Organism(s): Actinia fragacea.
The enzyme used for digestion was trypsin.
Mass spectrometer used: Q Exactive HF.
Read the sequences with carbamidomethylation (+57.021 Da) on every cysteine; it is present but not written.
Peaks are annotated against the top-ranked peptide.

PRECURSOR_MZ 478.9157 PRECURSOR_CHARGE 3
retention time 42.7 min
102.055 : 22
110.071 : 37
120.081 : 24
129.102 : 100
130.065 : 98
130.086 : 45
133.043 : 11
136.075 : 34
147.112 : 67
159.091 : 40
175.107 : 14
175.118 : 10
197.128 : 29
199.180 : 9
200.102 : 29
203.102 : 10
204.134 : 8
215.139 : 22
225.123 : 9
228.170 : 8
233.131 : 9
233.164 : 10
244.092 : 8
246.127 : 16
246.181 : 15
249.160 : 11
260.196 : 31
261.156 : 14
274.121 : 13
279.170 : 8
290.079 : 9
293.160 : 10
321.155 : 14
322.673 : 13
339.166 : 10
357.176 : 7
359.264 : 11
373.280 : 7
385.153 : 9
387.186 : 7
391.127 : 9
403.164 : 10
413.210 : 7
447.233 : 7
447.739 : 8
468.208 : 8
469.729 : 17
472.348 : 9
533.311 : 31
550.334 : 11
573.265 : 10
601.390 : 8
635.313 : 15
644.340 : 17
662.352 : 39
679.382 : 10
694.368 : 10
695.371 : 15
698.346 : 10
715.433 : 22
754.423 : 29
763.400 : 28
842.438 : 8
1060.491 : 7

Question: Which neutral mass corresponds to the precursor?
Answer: It comes to 1433.725 Da, via (m/z − 1.00728) × 3.

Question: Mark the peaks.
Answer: y1-H2O 129.102, y1 147.112, y1-NH3 130.086, imm. W 159.091, y5 662.352, y2 260.196, y4 533.311, y6 763.400, imm. E 102.055, y5-H2O 644.340, y5-H2O²⁺ 322.673, imm. C(cam) 133.043, internal KEEW 573.265, internal ECI 403.164, internal TEC 391.127, internal ECI-H2O 385.153, b2 228.170, internal KEE 387.186, y3 373.280

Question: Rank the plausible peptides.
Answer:
- VKEEWTECILK [very strong]

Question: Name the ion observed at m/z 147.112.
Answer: m/z 147.112 corresponds to y1, i.e. the last residue (K), charge 1+.

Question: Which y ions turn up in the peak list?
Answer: y1, y2, y3, y4, y5 and y6.